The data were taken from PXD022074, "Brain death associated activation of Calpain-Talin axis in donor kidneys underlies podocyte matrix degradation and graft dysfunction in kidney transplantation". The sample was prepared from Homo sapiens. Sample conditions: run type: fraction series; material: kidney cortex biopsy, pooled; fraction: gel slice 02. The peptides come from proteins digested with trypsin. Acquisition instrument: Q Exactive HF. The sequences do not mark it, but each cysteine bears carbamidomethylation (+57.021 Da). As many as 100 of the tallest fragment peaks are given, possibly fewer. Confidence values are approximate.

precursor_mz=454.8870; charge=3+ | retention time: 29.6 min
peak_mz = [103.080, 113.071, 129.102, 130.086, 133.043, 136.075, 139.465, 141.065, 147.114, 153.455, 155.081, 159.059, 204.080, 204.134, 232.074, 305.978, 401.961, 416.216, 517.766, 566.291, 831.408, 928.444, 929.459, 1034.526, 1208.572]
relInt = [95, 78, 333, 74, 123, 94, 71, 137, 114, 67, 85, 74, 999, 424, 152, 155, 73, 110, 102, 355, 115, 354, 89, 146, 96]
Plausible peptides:
- CAPGYLREPDGK - 0.90
Modified residues: only the fixed ones | Elemental formula: C58H91N17O19S | Precursor error: -0.5 ppm | Explained intensity: 69% | Cleavages seen: 5 of 11 | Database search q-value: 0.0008 | Source protein: Low-density lipoprotein receptor-related protein 2 (LRP2, P98164) | Protein positions: 3178-3189 | Species: Homo sapiens | Measured neutral mass: 1361.639 Da
Fragment matches: 147.114 [y1], 204.134 [y2], 416.216 [y4], 1034.526 [y9], 517.766 [y9^2], 566.291 [y10^2], 232.074 [b2], 129.102 [y1-18], 130.086 [y1-17], 133.043 [a1], 204.080 [a2], 155.081 [internal PG], 136.075 [immonium Y]